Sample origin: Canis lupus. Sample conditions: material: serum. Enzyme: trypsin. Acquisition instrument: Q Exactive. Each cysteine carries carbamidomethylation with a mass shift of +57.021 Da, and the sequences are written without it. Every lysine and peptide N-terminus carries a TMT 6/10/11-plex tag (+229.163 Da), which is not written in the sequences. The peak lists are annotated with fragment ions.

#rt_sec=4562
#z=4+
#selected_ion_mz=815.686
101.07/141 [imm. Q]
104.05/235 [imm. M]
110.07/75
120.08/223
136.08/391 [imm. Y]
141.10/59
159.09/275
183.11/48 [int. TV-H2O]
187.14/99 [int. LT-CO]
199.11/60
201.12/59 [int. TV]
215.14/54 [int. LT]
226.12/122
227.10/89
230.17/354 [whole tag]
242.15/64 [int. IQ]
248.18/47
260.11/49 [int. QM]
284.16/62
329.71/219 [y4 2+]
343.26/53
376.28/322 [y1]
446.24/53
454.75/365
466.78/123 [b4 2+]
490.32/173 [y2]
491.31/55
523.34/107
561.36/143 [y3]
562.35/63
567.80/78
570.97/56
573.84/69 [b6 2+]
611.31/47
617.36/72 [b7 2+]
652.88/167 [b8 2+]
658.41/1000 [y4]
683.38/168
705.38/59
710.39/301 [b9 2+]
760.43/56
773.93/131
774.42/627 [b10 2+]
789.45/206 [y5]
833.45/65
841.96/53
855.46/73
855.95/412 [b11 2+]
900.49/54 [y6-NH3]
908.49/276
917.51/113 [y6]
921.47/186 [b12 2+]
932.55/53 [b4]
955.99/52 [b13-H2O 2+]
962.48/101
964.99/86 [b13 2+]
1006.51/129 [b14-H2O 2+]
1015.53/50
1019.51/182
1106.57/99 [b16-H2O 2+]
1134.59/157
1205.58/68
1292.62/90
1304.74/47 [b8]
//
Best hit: EKTDLTSAN(deam)QYMSTVTIQMPANK (98%)
Modifications: deamidation on N9
Explained intensity: 64%
Bonds covered: 15 of 22
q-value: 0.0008
Protein match: Complement C3 (C3, A0A8C0NYP3)
Protein positions: 122-144
Protein's organism: Canis lupus